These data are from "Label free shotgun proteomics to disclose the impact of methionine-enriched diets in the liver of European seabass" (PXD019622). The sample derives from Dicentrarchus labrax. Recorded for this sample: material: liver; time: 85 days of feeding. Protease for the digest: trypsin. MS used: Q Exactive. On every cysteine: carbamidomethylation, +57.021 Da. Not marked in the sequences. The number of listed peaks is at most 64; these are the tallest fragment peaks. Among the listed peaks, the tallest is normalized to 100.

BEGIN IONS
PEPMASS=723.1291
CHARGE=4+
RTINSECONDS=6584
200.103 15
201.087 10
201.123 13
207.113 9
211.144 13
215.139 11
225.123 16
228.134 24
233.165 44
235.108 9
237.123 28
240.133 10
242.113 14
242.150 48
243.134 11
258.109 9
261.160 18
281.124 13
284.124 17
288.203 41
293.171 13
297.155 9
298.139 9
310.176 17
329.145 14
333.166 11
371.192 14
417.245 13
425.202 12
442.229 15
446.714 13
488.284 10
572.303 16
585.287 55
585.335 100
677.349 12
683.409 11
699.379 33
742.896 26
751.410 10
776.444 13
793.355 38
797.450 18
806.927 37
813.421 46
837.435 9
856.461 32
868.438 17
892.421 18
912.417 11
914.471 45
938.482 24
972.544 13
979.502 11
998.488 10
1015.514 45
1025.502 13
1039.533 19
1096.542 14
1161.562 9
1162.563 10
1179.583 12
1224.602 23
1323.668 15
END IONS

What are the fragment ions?
288.203 = y2; 417.245 = y3; 488.284 = y4; 585.335 = y5; 293.171 = y5++; 699.379 = y6; 813.421 = y7; 914.471 = y8; 1015.514 = y9; 261.160 = b2; 742.896 = b13++; 806.927 = b14++; 856.461 = b15++; 998.488 = y9-NH3; 1161.562 = y10-NH3; 979.502 = b17-H2O++; 233.165 = a2; 200.103 = AQ internal; 201.087 = AE internal; 201.123 = LS internal; 207.113 = AY-CO internal; 211.144 = PL internal; 215.139 = EL-CO internal; 225.123 = EL-H2O internal; 228.134 = QV internal; 235.108 = AY internal; 243.134 = EL internal; 298.139 = PAE internal; 442.229 = ELAQ internal; 1162.563 = y10-NH3 M+1

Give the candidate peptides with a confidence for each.
FIKPLSNAYHELAQVYTTNNPAELR, firm, 99%

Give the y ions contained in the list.
y2, y3, y4, y5, y6, y7, y8 and y9.

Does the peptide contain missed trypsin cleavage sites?
No.

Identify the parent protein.
COP9 signalosome complex subunit 3 (cops3, A0A8P4K8U9), residues 252 to 276.